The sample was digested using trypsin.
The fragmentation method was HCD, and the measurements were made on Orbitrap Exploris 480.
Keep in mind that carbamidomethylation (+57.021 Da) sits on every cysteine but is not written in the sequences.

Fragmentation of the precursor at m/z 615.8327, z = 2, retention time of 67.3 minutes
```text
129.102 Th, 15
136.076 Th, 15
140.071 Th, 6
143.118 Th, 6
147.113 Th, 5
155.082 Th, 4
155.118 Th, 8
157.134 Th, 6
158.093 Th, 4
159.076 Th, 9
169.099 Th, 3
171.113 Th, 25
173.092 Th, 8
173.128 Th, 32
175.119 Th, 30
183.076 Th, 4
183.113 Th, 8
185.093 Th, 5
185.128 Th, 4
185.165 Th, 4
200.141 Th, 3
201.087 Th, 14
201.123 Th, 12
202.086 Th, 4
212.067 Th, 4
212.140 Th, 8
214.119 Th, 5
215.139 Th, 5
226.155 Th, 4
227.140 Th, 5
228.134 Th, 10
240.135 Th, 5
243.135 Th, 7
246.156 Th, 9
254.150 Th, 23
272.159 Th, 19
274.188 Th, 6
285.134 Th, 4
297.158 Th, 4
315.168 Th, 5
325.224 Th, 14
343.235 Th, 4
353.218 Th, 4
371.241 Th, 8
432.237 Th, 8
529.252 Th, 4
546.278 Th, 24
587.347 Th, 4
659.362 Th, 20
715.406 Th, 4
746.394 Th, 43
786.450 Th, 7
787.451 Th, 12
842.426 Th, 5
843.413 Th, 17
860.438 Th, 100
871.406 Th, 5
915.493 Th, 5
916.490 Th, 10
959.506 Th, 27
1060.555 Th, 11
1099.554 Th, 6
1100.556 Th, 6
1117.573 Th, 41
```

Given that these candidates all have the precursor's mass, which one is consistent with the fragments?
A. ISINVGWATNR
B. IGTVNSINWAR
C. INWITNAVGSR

IGTVNSINWAR, listed as B. Matches (b and y ions) = 3 for A, 12 for B and 3 for C.

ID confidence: 99%
Fragment annotation: 143.118 = a2; 158.093 = y1-NH3; 159.076 = internal GT; 171.113 = b2; 173.128 = internal TV-CO; 175.119 = y1; 183.113 = internal TV-H2O; 200.141 = internal IN-CO; 201.123 = internal TV; 214.119 = internal VN; 228.134 = internal IN; 246.156 = y2; 254.150 = b3-H2O; 272.159 = b3; 297.158 = internal TVN-H2O; 315.168 = internal TVN; 353.218 = b4-H2O; 432.237 = y3; 529.252 = y4-NH3; 546.278 = y4; 659.362 = y5; 746.394 = y6; 842.426 = y7-H2O; 843.413 = y7-NH3; 860.438 = y7; 959.506 = y8; 1060.555 = y9; 1099.554 = y10-H2O; 1100.556 = y10-NH3; 1117.573 = y10